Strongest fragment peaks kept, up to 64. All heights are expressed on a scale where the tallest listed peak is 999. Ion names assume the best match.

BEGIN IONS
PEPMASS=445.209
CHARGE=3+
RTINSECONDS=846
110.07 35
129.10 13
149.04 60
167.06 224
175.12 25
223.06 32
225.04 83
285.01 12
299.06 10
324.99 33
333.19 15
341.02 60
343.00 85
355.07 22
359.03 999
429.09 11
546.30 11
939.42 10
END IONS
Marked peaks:
m/z 175.12: y_1 +R
m/z 333.19: y_3 +SA
m/z 546.30: y_6 +GGV
m/z 939.42: y_9 +YDD
m/z 110.07: imm(H)
Sequence: LSGHYDDGGVSAR 90%
Formula: C55H84N18O21
Calculated monoisotopic mass: 1332.6058 Da
Matched intensity: 6%
Bond coverage: 4 of 12
Residues whose order the peaks leave open: L1-H4, Y5-D7, G8-V10, S11-A12

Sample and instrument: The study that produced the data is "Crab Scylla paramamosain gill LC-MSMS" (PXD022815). Sample species: Scylla paramamosain. The peptides come from proteins digested with trypsin. Acquisition: HCD on Orbitrap Fusion Lumos.